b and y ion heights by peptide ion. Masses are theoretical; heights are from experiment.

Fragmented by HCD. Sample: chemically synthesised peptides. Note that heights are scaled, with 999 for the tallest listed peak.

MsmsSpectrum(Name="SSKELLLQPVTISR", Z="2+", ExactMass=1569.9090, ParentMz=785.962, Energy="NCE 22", masses=[175.12, 262.15, 303.17, 375.24, 432.21, 476.28, 545.29, 658.38, 672.40, 698.93, 742.45, 771.46, 800.46, 899.52, 913.55, 1026.63, 1095.64, 1139.71, 1196.69, 1268.76, 1309.77], heights=[20, 80, 90, 40, 200, 70, 330, 490, 999, 210, 20, 539, 819, 589, 809, 450, 60, 230, 40, 220, 20], assignment=["y1", "y2", "b3", "y3", "b4", "y4", "b5", "b6", "y6", "y12^2", "y13^2", "b7", "y7", "b8", "y8", "y9", "b10", "y10", "b11", "y11", "b12"])

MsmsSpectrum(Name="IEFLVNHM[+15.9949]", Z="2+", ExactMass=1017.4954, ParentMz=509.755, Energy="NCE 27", masses=[166.05, 243.13, 303.11, 388.69, 390.20, 417.16, 503.29, 516.22, 629.31, 776.38, 905.42], heights=[619, 789, 140, 110, 220, 130, 50, 370, 280, 999, 320], assignment=["y1", "b2", "y2", "y6^2", "b3", "y3", "b4", "y4", "y5", "y6", "y7"])

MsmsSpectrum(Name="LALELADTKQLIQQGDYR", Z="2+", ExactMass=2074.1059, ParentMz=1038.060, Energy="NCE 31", masses=[175.12, 185.13, 298.21, 338.18, 427.26, 453.21, 510.23, 540.34, 611.38, 624.84, 638.29, 675.36, 726.40, 732.88, 766.35, 768.39, 824.94, 827.45, 879.43, 889.46, 946.00, 955.55, 981.52, 992.52, 1083.60, 1120.57, 1196.69, 1248.67, 1309.77, 1349.72, 1437.83, 1464.74, 1535.78, 1565.89, 1648.87, 1737.94], heights=[90, 280, 240, 999, 569, 20, 180, 140, 120, 40, 210, 110, 130, 50, 490, 140, 260, 70, 380, 140, 210, 60, 90, 380, 140, 569, 120, 260, 90, 370, 20, 280, 290, 10, 70, 40], assignment=["y1", "b2", "b3", "y2", "b4", "y3", "y4", "b5", "b6", "y10^2", "y5", "y11^2", "b7", "y12^2", "y6", "y13^2", "y14^2", "b8", "y7", "y15^2", "y16^2", "b9", "y17^2", "y8", "b10", "y9", "b11", "y10", "b12", "y11", "b13", "y12", "y13", "b14", "y14", "b16"])

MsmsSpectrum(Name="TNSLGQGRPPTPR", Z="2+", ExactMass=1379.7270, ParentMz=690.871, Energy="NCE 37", masses=[175.12, 216.10, 272.17, 303.13, 470.27, 539.81, 567.32, 583.33, 640.35, 780.45, 814.42, 965.53, 1109.57], heights=[240, 360, 190, 380, 20, 40, 999, 110, 100, 30, 340, 100, 30], assignment=["y1", "b2", "y2", "b3", "y4", "y10^2", "y5", "y11^2", "y12^2", "y7", "b8", "y9", "b11"])

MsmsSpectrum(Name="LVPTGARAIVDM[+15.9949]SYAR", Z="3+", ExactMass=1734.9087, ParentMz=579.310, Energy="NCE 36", masses=[175.12, 213.16, 246.16, 409.22, 496.25, 643.29, 663.34, 713.86, 758.31, 762.39, 857.38, 1041.50], heights=[272, 204, 68, 114, 250, 250, 500, 999, 114, 681, 68, 68], assignment=["y1", "b2", "y2", "y3", "y4", "y5", "y12^2", "y13^2", "y6", "y14^2", "y7", "y9"])

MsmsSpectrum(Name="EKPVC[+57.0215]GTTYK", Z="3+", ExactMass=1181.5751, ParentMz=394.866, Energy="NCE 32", masses=[147.11, 256.64, 258.14, 310.18, 365.17, 411.22, 463.23, 512.27, 527.27, 569.29, 729.32, 828.39, 925.44], heights=[666, 14, 125, 819, 83, 541, 28, 250, 28, 999, 333, 28, 28], assignment=["y1", "y4^2", "b2", "y2", "y6^2", "y3", "y8^2", "y4", "y9^2", "y5", "y6", "y7", "y8"])

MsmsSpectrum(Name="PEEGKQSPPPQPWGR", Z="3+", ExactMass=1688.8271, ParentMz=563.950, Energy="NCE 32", masses=[175.12, 227.10, 232.14, 258.14, 356.15, 370.70, 378.68, 419.22, 427.21, 467.75, 475.73, 515.27, 524.26, 541.26, 588.29, 643.33, 667.85, 669.32, 732.37, 740.38, 756.35, 796.89, 837.44, 853.41, 934.49, 1021.52], heights=[166, 426, 19, 130, 148, 92, 74, 370, 296, 555, 259, 999, 111, 111, 130, 148, 37, 55, 148, 980, 204, 130, 629, 55, 240, 74], assignment=["y1", "b2", "y2", "y4^2", "b3", "y6^2", "b7^2", "y7^2", "b8^2", "y8^2", "b9^2", "y4", "b10^2", "b5", "b11^2", "y5", "y12^2", "b6", "y13^2", "y6", "b7", "y14^2", "y7", "b8", "y8", "y9"])

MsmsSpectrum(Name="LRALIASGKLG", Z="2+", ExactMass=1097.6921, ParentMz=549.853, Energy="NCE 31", masses=[189.12, 270.19, 317.22, 374.24, 454.31, 455.80, 461.27, 512.34, 532.31, 567.40, 638.43, 645.39, 725.47, 782.49, 829.51, 910.58], heights=[150, 30, 60, 30, 50, 140, 30, 999, 40, 180, 250, 20, 280, 559, 20, 280], assignment=["y2", "b2", "y3", "y4", "b4", "b9^2", "y5", "b10^2", "y6", "b5", "b6", "y7", "b7", "b8", "y9", "b9"])

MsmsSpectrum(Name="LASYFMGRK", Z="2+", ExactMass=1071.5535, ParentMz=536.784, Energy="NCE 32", masses=[147.11, 185.13, 272.16, 303.21, 319.68, 360.24, 401.21, 435.22, 444.72, 463.73, 480.24, 491.28, 638.34, 801.41, 888.44, 926.46, 959.48], heights=[50, 569, 210, 10, 110, 180, 170, 10, 629, 10, 370, 430, 809, 350, 999, 20, 280], assignment=["y1", "b2", "b3", "y2", "y5^2", "y3", "y6^2", "b4", "y7^2", "b8^2", "y8^2", "y4", "y5", "y6", "y7", "b8", "y8"])

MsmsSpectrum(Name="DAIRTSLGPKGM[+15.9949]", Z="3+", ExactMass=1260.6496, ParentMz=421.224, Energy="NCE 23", masses=[187.07, 223.07, 224.61, 253.13, 279.16, 300.16, 309.67, 322.67, 351.17, 379.21, 407.72, 448.22, 456.26, 481.76, 505.24, 538.30, 557.30, 573.82, 618.33, 644.34, 757.42, 814.44], heights=[150, 10, 120, 190, 10, 20, 40, 100, 30, 40, 40, 350, 20, 220, 639, 999, 40, 50, 100, 310, 70, 30], assignment=["b2", "y2", "y4^2", "y5^2", "b5^2", "b3", "y6^2", "b6^2", "y3", "b7^2", "b8^2", "y4", "b4", "y9^2", "y5", "y10^2", "b5", "y11^2", "y6", "b6", "b7", "b8"])

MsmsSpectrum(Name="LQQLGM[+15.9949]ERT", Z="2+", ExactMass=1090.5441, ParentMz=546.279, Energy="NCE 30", masses=[120.07, 242.15, 276.17, 305.14, 361.68, 370.21, 405.21, 425.71, 483.29, 552.24, 609.27, 722.35, 850.41], heights=[100, 749, 70, 40, 20, 190, 80, 100, 90, 80, 999, 839, 330], assignment=["y1", "b2", "y2", "y5^2", "y6^2", "b3", "y3", "y7^2", "b4", "y4", "y5", "y6", "y7"])

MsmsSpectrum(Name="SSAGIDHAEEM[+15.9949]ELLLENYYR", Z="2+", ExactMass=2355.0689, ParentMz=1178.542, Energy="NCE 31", masses=[175.07, 175.12, 246.11, 303.13, 338.18, 416.21, 501.25, 531.24, 615.29, 637.25, 668.30, 693.80, 739.34, 744.33, 857.42, 868.38, 913.42, 970.50, 970.94, 997.42, 1027.48, 1055.99, 1083.58, 1091.51, 1135.03, 1144.46, 1212.63, 1273.50, 1359.66, 1386.58, 1488.70, 1499.67, 1617.75, 1688.78, 1741.79, 1825.84, 1940.87], heights=[61, 367, 61, 571, 224, 82, 224, 163, 918, 61, 979, 41, 856, 795, 999, 591, 510, 673, 122, 449, 61, 102, 510, 102, 61, 82, 347, 122, 184, 122, 204, 122, 285, 285, 41, 61, 82], assignment=["b2", "y1", "b3", "b4", "y2", "b5", "y3", "b6", "y4", "b12^2", "b7", "b13^2", "b8", "y5", "y6", "b9", "y14^2", "y7", "y15^2", "b10", "y16^2", "y17^2", "y8", "y18^2", "y19^2", "b11", "y9", "b12", "y10", "b13", "y11", "b14", "y12", "y13", "b16", "y14", "y15"])

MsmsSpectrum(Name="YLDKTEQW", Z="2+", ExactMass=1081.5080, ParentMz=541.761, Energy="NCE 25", masses=[205.10, 277.15, 333.16, 750.37, 806.37, 878.43, 919.45], heights=[789, 340, 60, 120, 999, 470, 270], assignment=["y1", "b2", "y2", "b6", "y6", "b7", "y7"])